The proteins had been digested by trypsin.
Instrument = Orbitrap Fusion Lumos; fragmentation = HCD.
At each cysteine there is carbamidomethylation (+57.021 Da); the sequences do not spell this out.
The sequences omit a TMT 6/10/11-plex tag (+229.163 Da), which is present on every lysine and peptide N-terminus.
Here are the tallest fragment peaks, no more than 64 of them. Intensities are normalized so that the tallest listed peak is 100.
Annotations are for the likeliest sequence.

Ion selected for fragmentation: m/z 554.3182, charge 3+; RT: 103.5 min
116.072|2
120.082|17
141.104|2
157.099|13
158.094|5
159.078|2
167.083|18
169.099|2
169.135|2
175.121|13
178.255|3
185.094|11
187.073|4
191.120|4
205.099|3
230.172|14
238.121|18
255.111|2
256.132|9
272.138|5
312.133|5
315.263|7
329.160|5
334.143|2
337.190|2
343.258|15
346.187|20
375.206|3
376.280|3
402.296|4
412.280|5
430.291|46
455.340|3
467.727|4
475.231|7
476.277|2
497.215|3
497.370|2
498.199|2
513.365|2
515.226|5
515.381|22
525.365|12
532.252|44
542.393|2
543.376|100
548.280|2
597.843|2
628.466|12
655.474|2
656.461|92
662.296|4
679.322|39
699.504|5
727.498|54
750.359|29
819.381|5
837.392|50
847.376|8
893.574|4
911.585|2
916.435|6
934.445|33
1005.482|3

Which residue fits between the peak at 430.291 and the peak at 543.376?
The gap comes to 113.085. The residue that fits is leucine or isoleucine (L/I), residue mass 113.084.

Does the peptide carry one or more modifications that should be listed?
Nope.

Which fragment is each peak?
ion	m/z
y1 +R	175.12
y3 +GN	346.19
y4 +E	475.23
y4++	238.12
y5 +G	532.25
y6 +F	679.32
y7 +A	750.36
y8 +S	837.39
y9 +P	934.45
y9++	467.73
y10 +A	1005.48
b1 +L	343.26
b2 +S	430.29
b3 +L	543.38
b4 +L	656.46
b5 +A	727.50
b7 +PS	911.59
y1-NH3	158.09
y2-NH3	272.14
y3-NH3	329.16
y5-NH3	515.23
y6-NH3	662.30
y8-H2O	819.38
y9-H2O	916.44
b2-H2O	412.28
b3-H2O	525.37
b7-H2O	893.57
a1	315.26
a2	402.30
a3	515.38
a4	628.47
a5	699.50
int(AP-CO)	141.10
int(PS-CO)	157.10
int(SA)	159.08
int(PS-H2O)	167.08
int(AP)	169.10
int(PS)	185.09
int(GE)	187.07
int(FG)	205.10
int(APS)	256.13
int(FGE)	334.14
imm. F	120.08
intact tag	230.17

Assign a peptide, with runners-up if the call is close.
LSLLAPSAFGEGNR (confidence 99%)

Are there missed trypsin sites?
No missed cleavages.

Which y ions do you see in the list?
y1, y3, y4, y5, y6, y7, y8, y9 and y10.